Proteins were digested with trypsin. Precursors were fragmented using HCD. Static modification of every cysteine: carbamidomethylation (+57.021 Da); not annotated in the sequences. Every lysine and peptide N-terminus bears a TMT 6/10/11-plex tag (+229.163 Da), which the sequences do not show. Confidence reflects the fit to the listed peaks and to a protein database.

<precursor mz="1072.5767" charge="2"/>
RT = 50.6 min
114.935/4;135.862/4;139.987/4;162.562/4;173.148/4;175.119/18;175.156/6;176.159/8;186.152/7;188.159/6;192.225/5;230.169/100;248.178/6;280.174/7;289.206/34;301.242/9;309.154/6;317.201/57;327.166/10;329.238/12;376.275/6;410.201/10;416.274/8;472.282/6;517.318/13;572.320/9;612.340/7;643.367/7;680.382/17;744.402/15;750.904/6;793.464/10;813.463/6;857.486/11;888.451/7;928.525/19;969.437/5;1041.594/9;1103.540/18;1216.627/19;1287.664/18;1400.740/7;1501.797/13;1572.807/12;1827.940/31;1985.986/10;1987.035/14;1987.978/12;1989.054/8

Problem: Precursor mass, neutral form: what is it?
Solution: 2143.139 Da, where the mass equals 2 times (m/z − 1.00728).

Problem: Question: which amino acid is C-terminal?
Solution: Arginine, symbol R.

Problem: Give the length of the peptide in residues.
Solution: Residue count: 18.

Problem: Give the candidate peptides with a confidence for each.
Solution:
* SPGTATLALSQQQSLQER (very strong, 99%)

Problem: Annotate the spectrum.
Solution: y1 = 175.119 | y7 = 888.451 | y9 = 1103.540 | y10 = 1216.627 | y11 = 1287.664 | y12 = 1400.740 | y13 = 1501.797 | y14 = 1572.807 | y17 = 1827.940 | b1 = 317.201 | b4 = 572.320 | b5 = 643.367 | b6 = 744.402 | b7 = 857.486 | b8 = 928.525 | b9 = 1041.594 | a1 = 289.206 | PGTA internal = 327.166 | whole tag = 230.169